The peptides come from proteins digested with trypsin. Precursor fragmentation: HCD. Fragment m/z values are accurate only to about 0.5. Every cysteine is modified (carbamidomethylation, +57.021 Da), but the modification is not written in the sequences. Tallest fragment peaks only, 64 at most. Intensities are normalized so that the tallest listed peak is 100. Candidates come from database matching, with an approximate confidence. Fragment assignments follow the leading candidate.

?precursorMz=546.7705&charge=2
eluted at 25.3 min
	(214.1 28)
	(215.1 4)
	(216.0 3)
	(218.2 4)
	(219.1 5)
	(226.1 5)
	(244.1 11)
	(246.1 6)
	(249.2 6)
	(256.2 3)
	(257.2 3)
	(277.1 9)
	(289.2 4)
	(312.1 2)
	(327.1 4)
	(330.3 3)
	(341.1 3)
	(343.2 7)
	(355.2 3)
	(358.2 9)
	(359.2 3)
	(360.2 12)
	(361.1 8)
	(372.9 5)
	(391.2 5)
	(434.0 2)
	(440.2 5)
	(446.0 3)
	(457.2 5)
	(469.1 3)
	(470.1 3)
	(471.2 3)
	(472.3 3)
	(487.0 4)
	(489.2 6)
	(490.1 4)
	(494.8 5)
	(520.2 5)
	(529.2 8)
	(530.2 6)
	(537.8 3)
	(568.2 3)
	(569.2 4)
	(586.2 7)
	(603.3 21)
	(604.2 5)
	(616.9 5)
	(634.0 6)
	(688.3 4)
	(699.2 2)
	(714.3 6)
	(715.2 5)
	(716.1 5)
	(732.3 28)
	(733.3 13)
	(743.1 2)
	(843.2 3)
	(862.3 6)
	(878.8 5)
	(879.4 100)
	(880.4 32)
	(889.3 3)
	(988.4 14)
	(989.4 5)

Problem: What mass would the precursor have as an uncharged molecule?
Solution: 1091.526 Da, calculated as (m/z − 1.00728) × 2.

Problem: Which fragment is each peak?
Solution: 246.1 is y2 +VK | 360.2 is y3 +N | 489.2 is y4 +E | 603.3 is y5 +N | 732.3 is y6 +E | 879.4 is y7 +F | 214.1 is b2 +NV | 361.1 is b3 +F | 471.2 is y4-H2O | 714.3 is y6-H2O | 880.4 is y7 13C

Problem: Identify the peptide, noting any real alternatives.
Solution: NVFENENVK, probability 99%